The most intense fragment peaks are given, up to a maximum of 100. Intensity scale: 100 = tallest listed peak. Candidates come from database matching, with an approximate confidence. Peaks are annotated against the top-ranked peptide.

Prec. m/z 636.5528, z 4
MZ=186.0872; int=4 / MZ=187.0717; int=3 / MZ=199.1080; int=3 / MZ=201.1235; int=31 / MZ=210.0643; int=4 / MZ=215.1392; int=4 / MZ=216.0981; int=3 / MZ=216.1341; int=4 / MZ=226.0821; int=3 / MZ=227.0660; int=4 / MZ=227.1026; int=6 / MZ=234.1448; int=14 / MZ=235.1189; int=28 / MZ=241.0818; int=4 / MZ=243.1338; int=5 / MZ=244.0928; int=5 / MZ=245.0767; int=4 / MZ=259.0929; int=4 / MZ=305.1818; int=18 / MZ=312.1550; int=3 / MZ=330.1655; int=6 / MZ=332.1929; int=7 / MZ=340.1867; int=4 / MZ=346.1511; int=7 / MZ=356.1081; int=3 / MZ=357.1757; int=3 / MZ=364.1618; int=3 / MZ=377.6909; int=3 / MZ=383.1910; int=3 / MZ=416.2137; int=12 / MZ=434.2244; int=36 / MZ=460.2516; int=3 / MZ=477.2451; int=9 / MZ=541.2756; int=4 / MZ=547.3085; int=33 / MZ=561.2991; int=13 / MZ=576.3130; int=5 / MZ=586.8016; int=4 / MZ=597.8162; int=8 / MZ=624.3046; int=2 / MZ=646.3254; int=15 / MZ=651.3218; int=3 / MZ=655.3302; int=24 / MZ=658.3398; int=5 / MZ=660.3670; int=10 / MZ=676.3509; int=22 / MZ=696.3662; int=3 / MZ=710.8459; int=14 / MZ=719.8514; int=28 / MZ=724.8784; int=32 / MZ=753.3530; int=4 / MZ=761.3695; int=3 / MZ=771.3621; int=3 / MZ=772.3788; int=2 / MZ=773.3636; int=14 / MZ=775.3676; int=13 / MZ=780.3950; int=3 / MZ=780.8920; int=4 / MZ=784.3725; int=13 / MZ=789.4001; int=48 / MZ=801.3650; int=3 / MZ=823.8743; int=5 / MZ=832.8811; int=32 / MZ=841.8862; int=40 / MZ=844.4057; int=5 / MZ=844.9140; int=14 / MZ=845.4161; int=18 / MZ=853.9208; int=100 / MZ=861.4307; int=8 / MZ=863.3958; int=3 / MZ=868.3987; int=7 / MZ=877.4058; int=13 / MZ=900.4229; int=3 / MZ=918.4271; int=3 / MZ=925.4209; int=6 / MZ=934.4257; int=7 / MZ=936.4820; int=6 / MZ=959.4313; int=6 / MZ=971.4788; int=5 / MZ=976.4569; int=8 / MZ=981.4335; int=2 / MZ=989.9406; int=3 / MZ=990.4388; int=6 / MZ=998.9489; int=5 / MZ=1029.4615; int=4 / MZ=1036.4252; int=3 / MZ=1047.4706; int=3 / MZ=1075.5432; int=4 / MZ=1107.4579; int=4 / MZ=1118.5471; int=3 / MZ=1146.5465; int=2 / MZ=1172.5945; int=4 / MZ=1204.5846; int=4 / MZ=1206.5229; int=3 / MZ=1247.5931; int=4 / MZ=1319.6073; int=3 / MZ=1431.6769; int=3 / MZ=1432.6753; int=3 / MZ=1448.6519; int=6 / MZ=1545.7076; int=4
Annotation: internal-AN 186.0872 | internal-DA 187.0717 | internal-PE-CO 199.1080 | internal-EI-CO 215.1392 | internal-NE-CO 216.0981 | y2-H2O 216.1341 | internal-NE-H2O 226.0821 | internal-DE-H2O 227.0660 | internal-PE 227.1026 | y2 234.1448 | b2 235.1189 | internal-EE-H2O 241.0818 | internal-EI 243.1338 | internal-NE 244.0928 | internal-DE 245.0767 | internal-EE 259.0929 | y3 305.1818 | y6-NH3²⁺ 330.1655 | internal-PEI 340.1867 | b3-H2O 346.1511 | internal-NEI 357.1757 | b3 364.1618 | y4-H2O 416.2137 | y4 434.2244 | b4 477.2451 | b9²⁺ 541.2756 | y5 547.3085 | b5 576.3130 | b10²⁺ 597.8162 | b11-H2O²⁺ 646.3254 | b11²⁺ 655.3302 | y6-H2O 658.3398 | y6 676.3509 | b12-H2O²⁺ 710.8459 | b12²⁺ 719.8514 | y7-H2O 772.3788 | y7-NH3 773.3636 | b13-H2O²⁺ 775.3676 | b13²⁺ 784.3725 | b14-H2O²⁺ 832.8811 | b14²⁺ 841.8862 | y8-NH3 844.4057 | y8 861.4307 | b15-H2O²⁺ 868.3987 | b15²⁺ 877.4058 | b16-H2O²⁺ 925.4209 | b16²⁺ 934.4257 | y9-NH3 959.4313 | y9 976.4569 | b17-H2O²⁺ 989.9406 | b17-NH3²⁺ 990.4388 | b17²⁺ 998.9489
First choice: HPEIVAYRDLDEEDANEIEASK [very strong]
Molecular formula: C108H167N29O42; Monoisotopic mass: 2542.1823 Da; Mass error: -0.1 ppm; Intensity explained: 57%; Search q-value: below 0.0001; Stretches of unproven order: H1-P2, A6-D9, S21-K22
Likely co-fragmented peptide: SLEEGARVEFEVTQGQK, 3+, precursor 636.32. Ions: b2 201.1235 | y3 332.1929 | y4 460.2516 | y5 561.2991 | y6 660.3670 | y8 936.4820 | b9 971.4788 | b10 1118.5471 | b11 1247.5931

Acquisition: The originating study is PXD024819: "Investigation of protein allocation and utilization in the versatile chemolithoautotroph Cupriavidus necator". Organism of origin: Cupriavidus necator H16. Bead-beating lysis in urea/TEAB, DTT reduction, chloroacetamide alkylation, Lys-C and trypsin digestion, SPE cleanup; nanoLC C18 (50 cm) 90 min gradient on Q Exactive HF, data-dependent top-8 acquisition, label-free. Sample details: strain: H16 (DSM 428); genome: GCA_000009285.2; material: whole cells; setting: chemostat steady state; medium: minimal medium, ammonium limitation (fructose carbon source); dilution rate: 0.20 per hour. Cleaved with trypsin. Instrument: Q Exactive HF; fragmentation: HCD.